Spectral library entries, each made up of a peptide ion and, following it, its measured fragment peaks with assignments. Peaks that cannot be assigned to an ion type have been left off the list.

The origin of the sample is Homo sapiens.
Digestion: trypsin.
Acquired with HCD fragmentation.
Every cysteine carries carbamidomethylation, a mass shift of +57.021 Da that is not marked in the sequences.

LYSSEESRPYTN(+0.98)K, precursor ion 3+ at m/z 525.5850
129.10	8	y1-H2O
130.09	5	y1-NH3
136.08	57	imm Y
147.08	3	internal SS-CO
147.11	9	y1
157.06	2	internal SS-H2O
175.07	4	internal SS
189.09	2	internal SE-CO
199.07	2	internal SE-H2O
217.08	2	internal SE
223.11	3	internal YS-CO
244.13	1	y2-H2O
249.16	49	a2
251.10	2	internal YS
262.14	6	y2
277.16	10	b2
286.10	4	internal SSE-H2O
304.11	1	internal SSE
363.19	4	y3
433.16	1	internal SSEE
433.72	3	y7++
477.20	1	internal PYTN(+0.98)
498.24	3	y8++
519.58	1	p-H2O+++
553.76	2	y9-H2O++
562.77	6	y9++
597.28	2	y10-H2O++
605.30	2	y5-H2O
606.28	18	y10++
623.31	7	y5
640.79	11	y11-H2O++
648.30	1	b11-H2O++
649.80	100	y11++
722.33	9	y12-H2O++
731.33	32	y12++
779.41	2	y6
848.43	2	y7-H2O
866.44	8	y7
977.48	2	y8-H2O
995.48	6	y8
1124.53	6	y9
1211.56	4	y10
1298.58	2	y11
Estimated confidence: 99%

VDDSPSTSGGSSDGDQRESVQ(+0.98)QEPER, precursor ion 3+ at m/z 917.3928
157.10	9	internal SP-CO
167.08	34	internal SP-H2O
175.12	38	y1
185.09	8	internal SP
187.11	35	a2
203.07	57	internal DS
215.10	55	b2
231.06	8	internal DD
300.08	20	internal DDS-H2O
318.09	34	internal DDS
330.13	16	b3
399.15	36	b4-H2O
401.22	100	y3
417.16	42	b4
658.32	44	y5
685.32	20	y11-NH3++
685.83	20	y11-NH3++ M+1
693.83	71	y11++
779.86	34	y13++
787.36	15	y6
973.46	33	y8
981.42	47	y18++
1016.43	11	y19-NH3++
1024.95	40	y19++
1075.46	11	y20++
1102.51	17	y9
1118.98	13	y21++
1158.51	15	y22-H2O++
1167.52	83	y22++
Estimated confidence: 95%